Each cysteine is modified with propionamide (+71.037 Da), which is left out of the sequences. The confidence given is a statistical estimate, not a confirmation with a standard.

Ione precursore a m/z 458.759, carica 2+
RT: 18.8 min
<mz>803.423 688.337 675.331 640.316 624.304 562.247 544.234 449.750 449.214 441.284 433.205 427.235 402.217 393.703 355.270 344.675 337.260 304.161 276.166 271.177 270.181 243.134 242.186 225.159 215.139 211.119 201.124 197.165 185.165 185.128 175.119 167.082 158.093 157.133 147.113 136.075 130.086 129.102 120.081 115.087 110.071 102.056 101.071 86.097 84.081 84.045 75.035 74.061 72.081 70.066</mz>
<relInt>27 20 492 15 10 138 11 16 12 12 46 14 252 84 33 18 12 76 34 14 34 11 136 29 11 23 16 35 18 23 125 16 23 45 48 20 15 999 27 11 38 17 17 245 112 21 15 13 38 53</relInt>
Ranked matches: {"KLLEEER": "98%"}
Modifications: none
Elemental formula: C39H69N11O14
Calculated monoisotopic mass: 915.5025 Da
Backbone bonds with an ion: 5 of 6
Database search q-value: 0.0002
Stretches of unproven order: K1-L2
Interpreted peaks: 675.331 is y5, 86.097 is imm(L/I), 562.247 is y4, 242.186 is b2, 175.119 is y1, 84.081 is imm(K-NH3), 304.161 is y2, 433.205 is y3, 355.270 is b3, 225.159 is b2-NH3, 158.093 is y1-NH3, 84.045 is imm(E-H2O), 102.056 is imm(E), 449.750 is p-H2O++, 337.260 is b3-H2O, 544.234 is y4-H2O

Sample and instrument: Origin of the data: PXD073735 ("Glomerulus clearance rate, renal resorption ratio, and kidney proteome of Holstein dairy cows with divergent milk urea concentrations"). Origin (species): Bos taurus. Sample details: strain: German Holstein; material: kidney cortex and medulla; medium: total mixed ration, 15% crude protein. Digestion was done with trypsin. The instrument in this experiment was Q Exactive HF.